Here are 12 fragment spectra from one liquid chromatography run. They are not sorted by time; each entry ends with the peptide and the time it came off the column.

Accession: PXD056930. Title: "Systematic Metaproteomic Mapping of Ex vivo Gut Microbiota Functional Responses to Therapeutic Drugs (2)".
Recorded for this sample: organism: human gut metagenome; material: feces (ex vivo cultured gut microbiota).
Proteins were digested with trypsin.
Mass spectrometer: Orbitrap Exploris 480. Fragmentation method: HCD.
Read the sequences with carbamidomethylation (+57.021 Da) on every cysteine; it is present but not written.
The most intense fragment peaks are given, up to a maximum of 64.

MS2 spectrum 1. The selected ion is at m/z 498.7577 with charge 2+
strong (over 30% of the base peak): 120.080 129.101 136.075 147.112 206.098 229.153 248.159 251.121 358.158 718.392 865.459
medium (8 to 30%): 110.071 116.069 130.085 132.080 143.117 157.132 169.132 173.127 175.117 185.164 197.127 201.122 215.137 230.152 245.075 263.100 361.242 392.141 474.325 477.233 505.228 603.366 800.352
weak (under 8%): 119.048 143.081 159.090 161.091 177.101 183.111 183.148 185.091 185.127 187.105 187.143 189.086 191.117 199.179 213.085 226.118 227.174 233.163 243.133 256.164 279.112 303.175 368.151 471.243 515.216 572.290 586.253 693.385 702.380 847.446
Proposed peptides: {"MFDELLTK": "very high"}
Assigned peaks: 147.11 y1 | 248.16 y2 | 361.24 y3 | 474.33 y4 | 603.37 y5 | 718.39 y6 | 865.46 y7 | 279.11 b2 | 129.10 y1-H2O | 130.09 y1-NH3 | 229.15 y4-NH3++ | 847.45 y7-H2O | 251.12 a2 | 187.14 LT-CO internal | 197.13 LT-H2O internal | 199.18 LL-CO internal | 215.14 LT internal | 227.17 LL internal | 243.13 EL internal | 245.08 DE internal | 263.10 FD internal | 358.16 DEL internal | 392.14 FDE internal | 471.24 DELL internal | 505.23 FDEL internal | 120.08 immonium F
Elution time: 35.1 minutes

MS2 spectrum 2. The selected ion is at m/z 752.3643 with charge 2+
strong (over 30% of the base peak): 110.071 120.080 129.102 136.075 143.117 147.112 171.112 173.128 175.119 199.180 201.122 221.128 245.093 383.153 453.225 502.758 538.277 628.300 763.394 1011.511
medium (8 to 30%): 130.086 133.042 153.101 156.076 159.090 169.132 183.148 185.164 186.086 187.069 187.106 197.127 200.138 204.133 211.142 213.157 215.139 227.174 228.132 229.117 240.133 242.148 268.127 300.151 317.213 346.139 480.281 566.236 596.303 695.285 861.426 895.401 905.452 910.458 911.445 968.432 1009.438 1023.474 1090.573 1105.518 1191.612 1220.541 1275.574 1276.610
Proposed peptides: {"TFPM[+15.9949]TFPADYGIK": "very high"}
Assigned peaks: 147.11 y1 | 317.21 y3 | 480.28 y4 | 763.39 y7 | 910.46 y8 | 1011.51 y9 | 628.30 y11++ | 129.10 y1-H2O | 130.09 y1-NH3 | 596.30 y11-CH4SO++ | 221.13 a2 | 346.14 PM[+15.9949]T internal | 120.08 immonium F | 136.08 immonium Y
Elution time: 38.7 minutes

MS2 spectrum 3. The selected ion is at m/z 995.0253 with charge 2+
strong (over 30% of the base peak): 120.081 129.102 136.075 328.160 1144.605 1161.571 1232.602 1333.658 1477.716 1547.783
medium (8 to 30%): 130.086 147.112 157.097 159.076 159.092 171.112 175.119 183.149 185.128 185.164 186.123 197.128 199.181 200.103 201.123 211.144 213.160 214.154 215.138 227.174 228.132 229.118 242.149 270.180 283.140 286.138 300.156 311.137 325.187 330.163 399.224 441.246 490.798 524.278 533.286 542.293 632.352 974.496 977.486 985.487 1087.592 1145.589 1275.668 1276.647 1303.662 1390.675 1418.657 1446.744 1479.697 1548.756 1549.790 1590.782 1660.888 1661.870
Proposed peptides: {"IGVEISDMGLENVVSEGIK": "high"}
Assigned peaks: 147.11 y1 | 533.29 y5 | 632.35 y6 | 974.50 y9 | 1087.59 y10 | 1144.61 y11 | 1275.67 y12 | 1390.68 y13 | 1477.72 y14 | 1590.78 y15 | 171.11 b2 | 270.18 b3 | 399.22 b4 | 129.10 y1-H2O | 130.09 y1-NH3
Another precursor seems to contribute: AQQLTLTAPEMTALVGGMR [z=2] - 175.12 y1 | 200.10 b2 | 328.16 b3 | 441.25 b4 | 542.29 b5 | 1161.57 y11 | 1232.60 y12 | 1333.66 y13 | 1446.74 y14 | 1547.78 y15
Elution time: 49.8 minutes

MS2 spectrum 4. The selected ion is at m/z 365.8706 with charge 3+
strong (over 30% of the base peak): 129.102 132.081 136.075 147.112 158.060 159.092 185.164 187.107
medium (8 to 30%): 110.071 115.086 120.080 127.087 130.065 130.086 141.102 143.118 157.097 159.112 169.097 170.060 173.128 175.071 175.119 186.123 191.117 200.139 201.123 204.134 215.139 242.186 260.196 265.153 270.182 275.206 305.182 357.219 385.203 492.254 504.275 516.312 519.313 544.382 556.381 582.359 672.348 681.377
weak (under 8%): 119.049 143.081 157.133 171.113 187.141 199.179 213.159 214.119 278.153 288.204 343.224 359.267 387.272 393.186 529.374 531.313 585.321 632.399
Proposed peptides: {"NVIPSHAVMK": "very high"}
Assigned peaks: 147.11 y1 | 278.15 y2 | 585.32 y5 | 672.35 y6 | 385.20 y7++ | 214.12 b2 | 129.10 y1-H2O | 130.09 y1-NH3 | 186.12 a2 | 110.07 immonium H
Elution time: 17.8 minutes

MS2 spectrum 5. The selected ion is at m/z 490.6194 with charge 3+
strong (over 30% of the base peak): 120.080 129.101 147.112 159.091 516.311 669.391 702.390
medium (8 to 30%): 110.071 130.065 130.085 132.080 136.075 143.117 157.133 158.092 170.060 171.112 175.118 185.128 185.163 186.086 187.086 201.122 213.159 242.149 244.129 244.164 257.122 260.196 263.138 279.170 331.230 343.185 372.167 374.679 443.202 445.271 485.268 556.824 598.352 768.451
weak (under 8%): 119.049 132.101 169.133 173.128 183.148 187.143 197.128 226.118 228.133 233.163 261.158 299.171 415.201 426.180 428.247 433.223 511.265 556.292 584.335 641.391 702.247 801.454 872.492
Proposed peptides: {"ALDKGLAVWANAIK": "very high"}
Assigned peaks: 147.11 y1 | 260.20 y2 | 331.23 y3 | 445.27 y4 | 516.31 y5 | 702.39 y6 | 801.45 y7 | 872.49 y8 | 185.13 b2 | 428.25 b4 | 485.27 b5 | 598.35 b6 | 669.39 b7 | 768.45 b8 | 129.10 y1-H2O | 130.09 y1-NH3 | 343.19 y6-NH3++ | 157.13 a2 | 641.39 a7 | 143.12 GL-CO internal | 158.09 AN-CO internal | 171.11 GL internal | 186.09 AN internal | 242.15 GLA internal | 244.13 DK internal | 257.12 ANA internal | 299.17 NAI internal | 372.17 WAN internal | 443.20 WANA internal | 159.09 immonium W
Elution time: 42.2 minutes

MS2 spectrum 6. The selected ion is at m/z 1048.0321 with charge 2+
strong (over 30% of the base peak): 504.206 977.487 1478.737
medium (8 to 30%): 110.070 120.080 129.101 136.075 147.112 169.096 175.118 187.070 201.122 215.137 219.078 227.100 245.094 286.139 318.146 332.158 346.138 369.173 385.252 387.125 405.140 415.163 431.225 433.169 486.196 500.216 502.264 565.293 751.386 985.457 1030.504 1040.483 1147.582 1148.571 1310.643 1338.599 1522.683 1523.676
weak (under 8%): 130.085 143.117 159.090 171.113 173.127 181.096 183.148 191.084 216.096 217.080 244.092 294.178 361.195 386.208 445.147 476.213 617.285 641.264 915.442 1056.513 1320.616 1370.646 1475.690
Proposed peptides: {"SMVDAIPAYVAPESVAAFEK": "high"}
Assigned peaks: 147.11 y1 | 565.29 y5 | 751.39 y7 | 977.49 y9 | 1147.58 y11 | 1310.64 y12 | 1478.74 y14 | 219.08 b2 | 318.15 b3 | 433.17 b4 | 504.21 b5 | 617.29 b6 | 129.10 y1-H2O | 130.09 y1-NH3 | 1030.50 y10-H2O | 415.16 b4-H2O | 486.20 b5-H2O | 191.08 a2 | 476.21 a5 | 143.12 VA-CO internal | 169.10 PA internal | 171.11 VA internal | 187.07 DA internal | 217.08 ES internal | 227.10 PE internal | 332.16 PAY internal | 346.14 MVD internal | 431.23 PAYV internal | 120.08 immonium F | 136.08 immonium Y
Elution time: 48.0 minutes

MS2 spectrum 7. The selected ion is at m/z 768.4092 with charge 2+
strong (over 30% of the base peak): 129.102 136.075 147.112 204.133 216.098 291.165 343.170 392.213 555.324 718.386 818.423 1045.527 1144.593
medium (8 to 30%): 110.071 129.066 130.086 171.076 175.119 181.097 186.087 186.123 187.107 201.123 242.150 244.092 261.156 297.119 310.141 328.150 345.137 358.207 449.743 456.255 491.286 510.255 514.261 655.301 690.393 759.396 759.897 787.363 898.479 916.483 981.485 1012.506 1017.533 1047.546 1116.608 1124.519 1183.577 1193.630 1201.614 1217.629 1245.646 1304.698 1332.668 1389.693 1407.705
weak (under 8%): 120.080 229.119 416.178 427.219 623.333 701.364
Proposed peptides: {"RADIVYPTEVTSGK": "very high"}
Assigned peaks: 147.11 y1 | 204.13 y2 | 291.17 y3 | 392.21 y4 | 491.29 y5 | 818.42 y8 | 981.49 y9 | 1193.63 y11 | 343.17 b3 | 456.26 b4 | 555.32 b5 | 718.39 b6 | 916.48 b8 | 1045.53 b9 | 1144.59 b10 | 1245.65 b11 | 623.33 b11++ | 1332.67 b12 | 1389.69 b13 | 129.10 y1-H2O | 130.09 y1-NH3 | 186.12 y2-H2O | 187.11 y2-NH3 | 701.36 b6-NH3 | 898.48 b8-H2O | 449.74 b8-H2O++ | 514.26 b9-H2O++ | 690.39 a6 | 1017.53 a9 | 759.40 prec-H2O++ | 759.90 prec-NH3++ | 201.12 VT internal | 229.12 DI internal | 310.14 PTE-H2O internal | 328.15 PTE internal | 427.22 PTEV internal | 136.08 immonium Y
Elution time: 23.5 minutes

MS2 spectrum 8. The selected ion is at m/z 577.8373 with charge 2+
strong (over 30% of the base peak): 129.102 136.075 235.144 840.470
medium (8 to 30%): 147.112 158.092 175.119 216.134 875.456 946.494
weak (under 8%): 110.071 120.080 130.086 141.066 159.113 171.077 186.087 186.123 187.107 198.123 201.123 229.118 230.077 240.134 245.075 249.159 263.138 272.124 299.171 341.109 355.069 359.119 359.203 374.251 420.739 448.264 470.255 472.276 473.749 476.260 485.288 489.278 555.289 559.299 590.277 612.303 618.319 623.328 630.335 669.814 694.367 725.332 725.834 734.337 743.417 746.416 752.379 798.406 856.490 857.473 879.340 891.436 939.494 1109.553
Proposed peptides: {"VSKPLAGHFAK": "very high"}
Assigned peaks: 147.11 y1 | 559.30 y5 | 630.34 y6 | 743.42 y7 | 840.47 y8 | 420.74 y8++ | 187.11 b2 | 129.10 y1-H2O | 130.09 y1-NH3 | 201.12 y2-NH3 | 159.11 a2 | 110.07 immonium H | 120.08 immonium F
Elution time: 13.1 minutes

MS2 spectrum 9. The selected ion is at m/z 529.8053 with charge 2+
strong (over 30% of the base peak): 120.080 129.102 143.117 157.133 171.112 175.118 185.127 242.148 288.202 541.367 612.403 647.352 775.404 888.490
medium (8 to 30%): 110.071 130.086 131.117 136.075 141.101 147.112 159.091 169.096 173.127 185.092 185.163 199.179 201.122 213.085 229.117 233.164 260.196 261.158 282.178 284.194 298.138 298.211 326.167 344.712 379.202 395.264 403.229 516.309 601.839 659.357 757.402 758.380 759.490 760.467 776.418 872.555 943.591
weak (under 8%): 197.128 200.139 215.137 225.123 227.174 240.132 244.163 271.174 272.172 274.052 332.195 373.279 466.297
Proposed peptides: {"GIIQMLDLR": "very high"}
Assigned peaks: 175.12 y1 | 288.20 y2 | 403.23 y3 | 516.31 y4 | 647.35 y5 | 775.40 y6 | 888.49 y7 | 171.11 b2 | 284.19 b3 | 271.17 y2-NH3 | 757.40 y6-H2O | 758.38 y6-NH3 | 379.20 y6-H2O++ | 143.12 a2
Another precursor seems to contribute: LALFAPALLK [z=2] - 147.11 y1 | 185.13 b2 | 260.20 y2 | 298.21 b3 | 373.28 y3 | 541.37 y5 | 612.40 y6 | 872.56 y8 | 943.59 y9
Elution time: 48.9 minutes

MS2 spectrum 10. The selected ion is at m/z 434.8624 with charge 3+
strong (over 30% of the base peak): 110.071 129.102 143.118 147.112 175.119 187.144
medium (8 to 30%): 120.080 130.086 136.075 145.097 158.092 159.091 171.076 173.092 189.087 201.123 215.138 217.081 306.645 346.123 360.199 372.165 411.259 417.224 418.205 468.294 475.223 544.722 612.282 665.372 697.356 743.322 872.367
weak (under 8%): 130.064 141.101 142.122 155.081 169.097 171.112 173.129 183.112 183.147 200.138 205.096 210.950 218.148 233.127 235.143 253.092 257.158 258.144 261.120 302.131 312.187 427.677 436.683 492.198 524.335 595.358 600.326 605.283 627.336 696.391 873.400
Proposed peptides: {"TLSEEMHDNAR": "very high"}
Assigned peaks: 175.12 y1 | 360.20 y3 | 475.22 y4 | 612.28 y5 | 306.65 y5++ | 743.32 y6 | 372.17 y6++ | 872.37 y7 | 436.68 y7++ | 544.72 y9++ | 215.14 b2 | 158.09 y1-NH3 | 427.68 y7-H2O++ | 492.20 y8-H2O++ | 187.14 a2 | 346.12 SEE internal | 110.07 immonium H
Elution time: 14.6 minutes

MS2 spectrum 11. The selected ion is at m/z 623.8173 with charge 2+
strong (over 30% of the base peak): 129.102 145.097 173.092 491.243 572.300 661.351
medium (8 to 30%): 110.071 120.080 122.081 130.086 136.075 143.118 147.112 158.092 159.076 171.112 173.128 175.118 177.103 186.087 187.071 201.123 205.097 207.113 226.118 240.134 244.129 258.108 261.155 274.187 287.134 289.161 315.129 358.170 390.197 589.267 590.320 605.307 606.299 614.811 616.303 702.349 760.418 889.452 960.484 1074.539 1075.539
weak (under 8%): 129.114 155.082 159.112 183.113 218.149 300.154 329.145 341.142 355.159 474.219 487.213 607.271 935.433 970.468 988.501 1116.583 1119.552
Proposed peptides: {"TANAEVAVTENK": "very high"}
Assigned peaks: 147.11 y1 | 261.16 y2 | 390.20 y3 | 491.24 y4 | 661.35 y6 | 760.42 y7 | 889.45 y8 | 1074.54 y10 | 173.09 b2 | 287.13 b3 | 358.17 b4 | 487.21 b5 | 129.10 y1-H2O | 130.09 y1-NH3 | 244.13 y2-NH3 | 474.22 y4-NH3 | 572.30 y5-H2O | 155.08 b2-H2O | 341.14 b4-NH3 | 145.10 a2 | 614.81 prec-H2O++ | 143.12 VA-CO internal | 158.09 AN-CO internal | 171.11 VA internal | 173.13 VT-CO internal | 183.11 VT-H2O internal | 186.09 AN internal | 201.12 VT internal | 300.15 AEV internal | 315.13 NAE internal | 1075.54 y10 isotope
Elution time: 13.9 minutes

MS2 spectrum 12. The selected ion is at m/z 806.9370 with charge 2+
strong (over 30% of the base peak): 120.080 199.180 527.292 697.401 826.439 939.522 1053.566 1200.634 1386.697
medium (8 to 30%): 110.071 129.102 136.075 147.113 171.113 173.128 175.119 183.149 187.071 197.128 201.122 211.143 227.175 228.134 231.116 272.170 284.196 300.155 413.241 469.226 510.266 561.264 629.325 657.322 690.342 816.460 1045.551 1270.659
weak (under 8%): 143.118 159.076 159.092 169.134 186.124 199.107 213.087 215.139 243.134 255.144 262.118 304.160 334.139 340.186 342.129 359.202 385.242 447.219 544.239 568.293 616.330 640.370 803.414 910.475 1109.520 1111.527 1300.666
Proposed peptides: {"LLGEFNLEGIPASPR": "very high"}
Assigned peaks: 175.12 y1 | 272.17 y2 | 359.20 y3 | 527.29 y5 | 640.37 y6 | 697.40 y7 | 826.44 y8 | 939.52 y9 | 1053.57 y10 | 1200.63 y11 | 1386.70 y13 | 227.18 b2 | 284.20 b3 | 413.24 b4 | 255.14 y2-NH3 | 510.27 y5-NH3 | 657.32 b6-NH3 | 199.18 a2 | 385.24 a4 | 143.12 LG-CO internal | 159.08 AS internal | 171.11 LG internal | 183.15 IP-CO internal | 187.07 GE internal | 211.14 IP internal | 215.14 LE-CO internal | 228.13 NL internal | 243.13 LE internal | 262.12 FN internal | 300.16 LGE internal | 334.14 GEF internal | 447.22 LGEF internal | 120.08 immonium F
Elution time: 44.4 minutes